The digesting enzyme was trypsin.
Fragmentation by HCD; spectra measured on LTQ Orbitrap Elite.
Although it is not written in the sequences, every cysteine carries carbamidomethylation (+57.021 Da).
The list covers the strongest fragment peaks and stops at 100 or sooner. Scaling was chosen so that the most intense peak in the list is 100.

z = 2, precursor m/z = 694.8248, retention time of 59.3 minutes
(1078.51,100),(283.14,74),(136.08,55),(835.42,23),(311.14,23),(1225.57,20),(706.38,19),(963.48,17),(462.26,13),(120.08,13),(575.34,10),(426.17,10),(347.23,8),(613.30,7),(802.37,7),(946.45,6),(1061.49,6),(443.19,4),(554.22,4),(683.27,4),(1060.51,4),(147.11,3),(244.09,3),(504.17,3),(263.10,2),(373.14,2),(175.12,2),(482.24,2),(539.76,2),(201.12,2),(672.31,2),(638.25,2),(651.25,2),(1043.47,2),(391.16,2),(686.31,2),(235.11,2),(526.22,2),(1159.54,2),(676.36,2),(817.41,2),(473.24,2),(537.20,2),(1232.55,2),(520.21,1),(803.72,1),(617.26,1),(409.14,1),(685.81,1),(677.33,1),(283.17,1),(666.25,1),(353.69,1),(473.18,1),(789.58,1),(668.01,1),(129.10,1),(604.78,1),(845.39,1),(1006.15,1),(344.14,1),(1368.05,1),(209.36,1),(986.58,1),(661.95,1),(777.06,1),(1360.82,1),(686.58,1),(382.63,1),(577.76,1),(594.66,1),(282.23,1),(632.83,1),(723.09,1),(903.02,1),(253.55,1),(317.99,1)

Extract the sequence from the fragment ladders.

Precursor m/z 694.8248, charge 2+, neutral mass 1387.635 Da.

y series, reading in from the C-terminus, initial value water plus a proton (19.018):
y1 147.11: +128.09 = K
y3 347.23: +200.12 = a gap that fits L/I + S, or T + V (order open)
y4 462.26: +115.03 = D
y5 575.34: +113.08 = L/I
y6 706.38: +131.04 = M
y7 835.42: +129.04 = E
y8 963.48: +128.06 = Q
y9 1078.51: +115.03 = D
y10 1225.57: +147.06 = F
Step from the last y ion to MH+: 163.07 = Y

b ladder from the N-terminus, baseline proton = 1.007:
b2 311.14: +310.13 = a gap that fits F + Y (order open)
b3 426.17: +115.03 = D
b4 554.22: +128.05 = Q
b5 683.27: +129.05 = E

Sequence with mass gaps: YFDQEMLD<gap 200.12>K. Each L may be isoleucine.

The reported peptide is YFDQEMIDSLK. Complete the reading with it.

SL accounts for the 200.12 gap (calc. 200.116).
The peptide's calculated mass is 1387.633 Da.

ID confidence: 0.99
Labelled peaks: 120.08 immonium F, 129.10 y(1)-H2O, 136.08 immonium Y, 147.11 y(1), 201.12 int SL, 235.11 int FD-CO, 244.09 int DQ, 263.10 int FD, 283.14 a(2), 311.14 b(2), 347.23 y(3), 353.69 y(6)^2+, 373.14 int DQE, 391.16 int FDQ, 426.17 b(3), 462.26 y(4), 473.24 y(8)-H2O^2+, 482.24 y(8)^2+, 504.17 int DQEM, 537.20 b(4)-NH3, 539.76 y(9)^2+, 554.22 b(4), 575.34 y(5), 604.78 y(10)-NH3^2+, 613.30 y(10)^2+, 683.27 b(5), 685.81 parent-H2O^2+, 686.31 parent-NH3^2+, 706.38 y(6), 817.41 y(7)-H2O, 835.42 y(7), 946.45 y(8)-NH3, 963.48 y(8), 1060.51 y(9)-H2O, 1061.49 y(9)-NH3, 1078.51 y(9), 1225.57 y(10)